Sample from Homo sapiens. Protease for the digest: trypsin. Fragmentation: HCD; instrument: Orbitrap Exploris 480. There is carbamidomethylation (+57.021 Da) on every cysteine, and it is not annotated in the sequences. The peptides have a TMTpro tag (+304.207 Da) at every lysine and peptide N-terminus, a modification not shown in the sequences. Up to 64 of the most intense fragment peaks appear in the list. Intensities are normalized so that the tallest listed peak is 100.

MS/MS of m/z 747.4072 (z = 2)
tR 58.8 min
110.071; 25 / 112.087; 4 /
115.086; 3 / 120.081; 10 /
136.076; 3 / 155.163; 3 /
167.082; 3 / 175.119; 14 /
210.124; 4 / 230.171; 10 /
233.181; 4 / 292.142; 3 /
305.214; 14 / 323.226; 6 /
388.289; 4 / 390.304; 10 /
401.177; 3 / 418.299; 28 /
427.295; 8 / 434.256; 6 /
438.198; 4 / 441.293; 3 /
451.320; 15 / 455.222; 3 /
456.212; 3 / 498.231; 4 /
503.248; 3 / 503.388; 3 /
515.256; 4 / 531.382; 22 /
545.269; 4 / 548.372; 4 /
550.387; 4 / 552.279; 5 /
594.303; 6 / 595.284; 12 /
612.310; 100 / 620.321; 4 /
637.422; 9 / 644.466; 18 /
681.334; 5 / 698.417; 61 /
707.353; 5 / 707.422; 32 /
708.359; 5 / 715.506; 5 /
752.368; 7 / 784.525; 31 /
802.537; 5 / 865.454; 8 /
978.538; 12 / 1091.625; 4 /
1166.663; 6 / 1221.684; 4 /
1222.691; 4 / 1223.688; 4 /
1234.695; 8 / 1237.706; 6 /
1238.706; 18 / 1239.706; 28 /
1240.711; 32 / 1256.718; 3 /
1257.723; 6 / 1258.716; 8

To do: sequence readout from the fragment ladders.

Taking the precursor at m/z 747.4072 with its charge of 2+, we get a neutral mass of 1492.800 Da.

The y ladder begins at 19.018 (water plus a proton) and is read from the C-terminus:
y1 175.119: +156.101 = R
y 515.256: +340.137 = a gap (residues unknown)
y 612.310: +97.054 = P
From the last y ion up to MH+: 881.50 = a gap (residues unknown)

b ladder (N-terminus first), start = proton (1.007):
b1 418.299: +417.292 = L/I with the terminal +304.21
b2 531.382: +113.083 = L/I
b3 644.466: +113.084 = L/I
b4 715.506: +71.040 = A

The complement of y 612.310 lies 167.00 from b 715.506: S(+79.97)

From these steps alone: LLLAS[+79.9663]P<gap 340.137>R. L is written for L/I.

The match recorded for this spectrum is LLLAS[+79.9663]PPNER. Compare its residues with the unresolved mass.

Gap 340.137 -> PNE (340.138)
Total: 1492.798 Da calculated, 1492.800 Da from the precursor.

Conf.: 0.99
Interpreted peaks: immonium R-NH3 (112.087); y1 (175.119); whole tag (305.214); a1 (390.304); y3-NH3 (401.177); b1 (418.299); PPNE internal (438.198); y4-NH3 (498.231); a2 (503.388); y4 (515.256); b2 (531.382); y5-H2O (594.303); y5-NH3 (595.284); y5 (612.310); b3 (644.466); y6-H3PO4 (681.334); prec-H3PO4++ (698.417); b4 (715.506); y7-H3PO4 (752.368); b5-H3PO4 (784.525); y8-H3PO4 (865.454); y9-H3PO4 (978.538)